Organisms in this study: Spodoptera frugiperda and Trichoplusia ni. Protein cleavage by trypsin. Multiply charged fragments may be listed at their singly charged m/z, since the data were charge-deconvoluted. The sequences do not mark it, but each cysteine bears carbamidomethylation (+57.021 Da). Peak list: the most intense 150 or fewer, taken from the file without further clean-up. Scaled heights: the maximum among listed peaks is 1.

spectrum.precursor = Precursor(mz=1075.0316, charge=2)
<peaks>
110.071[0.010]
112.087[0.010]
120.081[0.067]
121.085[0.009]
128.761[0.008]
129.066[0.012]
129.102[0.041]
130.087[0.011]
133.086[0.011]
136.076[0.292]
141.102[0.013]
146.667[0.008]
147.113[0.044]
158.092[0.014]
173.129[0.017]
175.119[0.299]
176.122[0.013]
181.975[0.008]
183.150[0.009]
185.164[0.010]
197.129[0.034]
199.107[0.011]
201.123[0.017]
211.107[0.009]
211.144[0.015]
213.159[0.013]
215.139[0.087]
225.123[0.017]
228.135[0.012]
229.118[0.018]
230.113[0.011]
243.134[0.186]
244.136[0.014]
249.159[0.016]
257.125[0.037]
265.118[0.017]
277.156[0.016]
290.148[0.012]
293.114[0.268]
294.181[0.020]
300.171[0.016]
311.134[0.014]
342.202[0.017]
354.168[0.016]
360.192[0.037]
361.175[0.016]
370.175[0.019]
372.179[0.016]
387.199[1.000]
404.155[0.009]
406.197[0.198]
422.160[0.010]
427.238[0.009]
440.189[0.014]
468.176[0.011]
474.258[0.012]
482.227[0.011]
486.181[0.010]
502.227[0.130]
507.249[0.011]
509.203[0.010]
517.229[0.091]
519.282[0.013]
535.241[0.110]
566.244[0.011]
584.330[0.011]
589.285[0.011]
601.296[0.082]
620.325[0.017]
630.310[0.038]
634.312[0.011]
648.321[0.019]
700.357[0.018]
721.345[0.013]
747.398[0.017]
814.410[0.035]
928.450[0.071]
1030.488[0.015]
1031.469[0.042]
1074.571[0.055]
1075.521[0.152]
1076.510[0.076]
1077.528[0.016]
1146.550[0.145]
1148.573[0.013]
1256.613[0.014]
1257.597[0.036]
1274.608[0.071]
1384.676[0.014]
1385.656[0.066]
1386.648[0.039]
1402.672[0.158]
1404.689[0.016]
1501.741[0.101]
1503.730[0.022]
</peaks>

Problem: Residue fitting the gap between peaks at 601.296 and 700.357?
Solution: The peaks are 99.061 apart, matching valine (V) with residue mass 99.068.

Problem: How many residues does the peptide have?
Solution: Number of residues: 18.

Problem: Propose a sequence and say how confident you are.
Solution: ELYELVQQAFNNVVDPDR
Certainty: 99%
Close rivals: -

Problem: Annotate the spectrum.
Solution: 112.09 is Imm-R-NH3, 120.08 is Imm-F, 121.09 is Imm-F isotope, 136.08 is Imm-Y, 158.09 is y1-NH3, 175.12 is y1, 176.12 is y1 isotope, 185.16 is int LV-CO, 213.16 is int LV, 215.14 is a2, 225.12 is b2-H2O, 228.14 is int VQ, 243.13 is b2, 244.14 is b2 isotope, 249.16 is int LY-CO, 257.13 is int QQ, 265.12 is int YE-CO, 277.16 is int LY, 290.15 is y2, 293.11 is int YE, 342.20 is int ELV, 370.18 is y3-NH3, 387.20 is y3, 406.20 is b3, 502.23 is y4, 507.25 is a4, 517.23 is b4-H2O, 519.28 is int LYEL, 535.24 is b4, 601.30 is y5, 620.33 is a5, 630.31 is b5-H2O, 648.32 is b5, 700.36 is y6, 747.40 is b6, 814.41 is y7, 928.45 is y8, 1146.55 is y10, 1256.61 is y11-H2O, 1257.60 is y11-NH3, 1274.61 is y11, 1385.66 is y12-NH3, 1386.65 is y12-NH3 isotope, 1402.67 is y12, 1501.74 is y13

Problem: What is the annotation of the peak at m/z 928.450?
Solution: The m/z 928.450 peak is y8, meaning the last 8 residues (NNVVDPDR), charge 1+.

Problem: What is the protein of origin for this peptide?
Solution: S-formylglutathione hydrolase (SFRICE_026183, A0A2H1WY20, Spodoptera frugiperda), residues 164 to 181; it is shared, with other genes numbering 1.

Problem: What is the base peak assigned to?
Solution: The peak at m/z 387.199 is y3: the last 3 residues (PDR), charge 1+.